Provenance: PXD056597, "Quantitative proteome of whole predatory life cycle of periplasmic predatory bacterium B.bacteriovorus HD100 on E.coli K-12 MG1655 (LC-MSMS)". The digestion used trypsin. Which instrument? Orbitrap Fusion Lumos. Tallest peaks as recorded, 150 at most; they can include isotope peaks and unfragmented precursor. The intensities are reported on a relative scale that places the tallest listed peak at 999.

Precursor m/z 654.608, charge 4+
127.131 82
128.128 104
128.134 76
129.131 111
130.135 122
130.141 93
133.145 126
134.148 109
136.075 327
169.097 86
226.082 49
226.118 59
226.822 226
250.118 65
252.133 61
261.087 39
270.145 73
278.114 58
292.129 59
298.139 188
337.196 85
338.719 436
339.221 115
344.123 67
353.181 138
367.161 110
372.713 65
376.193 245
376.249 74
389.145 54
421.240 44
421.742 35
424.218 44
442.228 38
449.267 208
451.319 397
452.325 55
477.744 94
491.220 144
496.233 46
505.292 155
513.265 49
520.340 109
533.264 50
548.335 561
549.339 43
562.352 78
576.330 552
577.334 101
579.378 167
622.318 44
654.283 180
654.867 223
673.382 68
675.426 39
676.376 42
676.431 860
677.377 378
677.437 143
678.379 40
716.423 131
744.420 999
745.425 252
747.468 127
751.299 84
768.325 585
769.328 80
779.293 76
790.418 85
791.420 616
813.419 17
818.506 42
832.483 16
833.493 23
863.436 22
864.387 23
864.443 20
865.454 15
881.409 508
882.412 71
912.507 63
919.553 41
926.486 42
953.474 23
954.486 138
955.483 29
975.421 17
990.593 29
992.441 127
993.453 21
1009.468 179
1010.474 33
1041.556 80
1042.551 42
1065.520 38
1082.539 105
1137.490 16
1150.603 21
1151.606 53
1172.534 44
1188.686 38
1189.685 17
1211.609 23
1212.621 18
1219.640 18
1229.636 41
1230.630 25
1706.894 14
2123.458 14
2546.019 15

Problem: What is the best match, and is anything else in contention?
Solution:
#1 [+304.2071]-AEAPAPAESTPTPTATAAPQK[+304.2071] | confident

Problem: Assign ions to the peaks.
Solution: 127.131 tag reporter, 128.128 tag reporter, 128.134 tag reporter, 129.131 tag reporter, 130.135 tag reporter, 130.141 tag reporter, 133.145 tag reporter, 134.148 tag reporter, 169.097 AP internal, 226.118 PQ internal, 252.133 PTA-H2O internal, 270.145 PTA internal, 298.139 EAP internal, 338.719 y3++, 339.221 y3++ iso1, 376.249 b1, 442.228 PTATA internal, 451.319 y1, 452.325 y1 iso1, 505.292 b2, 513.265 PTATAA internal, 548.335 a3, 549.339 a3 iso1, 562.352 y2-NH3, 576.330 b3, 577.334 b3 iso1, 579.378 y2, 673.382 b4, 676.431 y3, 677.437 y3 iso1, 716.423 a5, 744.420 b5, 745.425 b5 iso1, 747.468 y4, 818.506 y5, 912.507 b7, 919.553 y6, 990.593 y7, 1041.556 b8, 1042.551 b8 iso1, 1188.686 y9, 1189.685 y9 iso1, 1229.636 b10, 1230.630 b10 iso1
Apparently also in the isolation window: [+304.2071]-SGVENYQINYDSNR (3+, m/z 654.99): 376.193 y3, 449.267 b2, 491.220 y4, 654.283 y5, 677.377 b4, 768.325 y6, 791.420 b5, 881.409 y7, 954.486 b6, 1009.468 y8, 1082.539 b7, 1172.534 y9